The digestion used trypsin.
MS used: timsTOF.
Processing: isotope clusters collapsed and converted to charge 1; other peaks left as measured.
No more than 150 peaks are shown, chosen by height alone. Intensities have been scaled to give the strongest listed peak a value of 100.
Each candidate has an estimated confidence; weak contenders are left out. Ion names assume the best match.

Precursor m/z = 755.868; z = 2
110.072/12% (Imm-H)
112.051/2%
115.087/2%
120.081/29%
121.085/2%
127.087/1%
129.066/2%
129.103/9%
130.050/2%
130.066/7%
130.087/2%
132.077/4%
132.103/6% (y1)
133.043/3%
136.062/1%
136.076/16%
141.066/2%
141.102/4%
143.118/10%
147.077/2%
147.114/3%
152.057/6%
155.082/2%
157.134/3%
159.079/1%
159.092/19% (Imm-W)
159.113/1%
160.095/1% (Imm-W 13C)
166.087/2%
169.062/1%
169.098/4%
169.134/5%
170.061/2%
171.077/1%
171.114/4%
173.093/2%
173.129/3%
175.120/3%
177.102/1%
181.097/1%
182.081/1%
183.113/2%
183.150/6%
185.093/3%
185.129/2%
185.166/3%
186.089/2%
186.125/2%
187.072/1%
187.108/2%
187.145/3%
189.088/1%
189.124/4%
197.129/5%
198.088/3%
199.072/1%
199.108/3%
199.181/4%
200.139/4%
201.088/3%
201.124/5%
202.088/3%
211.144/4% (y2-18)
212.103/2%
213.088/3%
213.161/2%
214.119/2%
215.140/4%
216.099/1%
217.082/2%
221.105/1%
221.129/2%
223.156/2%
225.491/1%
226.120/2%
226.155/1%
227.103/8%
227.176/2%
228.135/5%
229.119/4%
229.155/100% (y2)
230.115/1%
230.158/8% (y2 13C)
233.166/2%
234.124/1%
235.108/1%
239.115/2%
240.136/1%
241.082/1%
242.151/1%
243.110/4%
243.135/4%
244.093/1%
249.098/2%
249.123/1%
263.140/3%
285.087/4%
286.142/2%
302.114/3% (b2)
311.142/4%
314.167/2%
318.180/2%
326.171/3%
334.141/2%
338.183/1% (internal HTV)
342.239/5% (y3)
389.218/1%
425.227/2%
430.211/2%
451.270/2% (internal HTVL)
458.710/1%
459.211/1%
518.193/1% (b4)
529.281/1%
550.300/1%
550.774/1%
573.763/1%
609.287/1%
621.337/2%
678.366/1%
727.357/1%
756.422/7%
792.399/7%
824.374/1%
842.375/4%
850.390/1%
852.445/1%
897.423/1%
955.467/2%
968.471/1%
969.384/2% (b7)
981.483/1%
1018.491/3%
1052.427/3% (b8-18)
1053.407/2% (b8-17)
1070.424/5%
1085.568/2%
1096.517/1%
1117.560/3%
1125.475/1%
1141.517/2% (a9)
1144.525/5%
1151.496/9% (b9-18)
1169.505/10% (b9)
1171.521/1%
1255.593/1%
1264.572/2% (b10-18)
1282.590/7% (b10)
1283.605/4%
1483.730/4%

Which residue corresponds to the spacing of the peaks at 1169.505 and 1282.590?
The gap is 113.085, which matches leucine or isoleucine (L/I), residue mass 113.084.

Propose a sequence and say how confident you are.
WDESWQHTVLPL (prob. 0.99)